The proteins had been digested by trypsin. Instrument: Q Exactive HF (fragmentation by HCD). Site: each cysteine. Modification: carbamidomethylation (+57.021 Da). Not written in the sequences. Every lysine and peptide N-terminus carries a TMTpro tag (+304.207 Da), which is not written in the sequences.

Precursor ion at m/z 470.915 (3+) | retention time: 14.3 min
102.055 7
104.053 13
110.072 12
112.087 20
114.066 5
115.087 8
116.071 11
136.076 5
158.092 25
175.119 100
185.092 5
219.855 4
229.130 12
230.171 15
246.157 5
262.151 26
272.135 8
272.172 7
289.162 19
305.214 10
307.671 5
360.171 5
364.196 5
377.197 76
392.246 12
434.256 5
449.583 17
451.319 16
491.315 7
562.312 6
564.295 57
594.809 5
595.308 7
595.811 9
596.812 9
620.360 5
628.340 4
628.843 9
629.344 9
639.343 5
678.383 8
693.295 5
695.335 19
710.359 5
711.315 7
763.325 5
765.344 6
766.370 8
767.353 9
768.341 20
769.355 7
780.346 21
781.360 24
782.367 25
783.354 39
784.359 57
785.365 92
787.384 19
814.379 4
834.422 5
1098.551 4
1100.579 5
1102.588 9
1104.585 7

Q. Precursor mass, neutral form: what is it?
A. First m/z − 1.00728, then × 3: 1409.723 Da.

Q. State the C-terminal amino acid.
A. It is arginine (R).

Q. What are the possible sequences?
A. SVESM(ox)ERPR, probability 0.95

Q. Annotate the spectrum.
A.
imm E: 102.055
imm M: 104.053
imm R-NH3: 112.087
y1-NH3: 158.092
y1: 175.119
y2: 272.172
cleaved tag: 305.214
b1: 392.246
p-CH4SO^3: 449.583
b2: 491.315
b3: 620.360

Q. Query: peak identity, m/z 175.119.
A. That peak, m/z 175.119, is y1: the last residue (R), charge 1+.

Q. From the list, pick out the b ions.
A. b1, b2 and b3.

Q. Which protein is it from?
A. Eukaryotic translation initiation factor 4B2 (EIF4B2, Q9SAD7), residues 499 to 507; the same sequence is also encoded elsewhere (other genes: 1).

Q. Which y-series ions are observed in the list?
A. y1 and y2.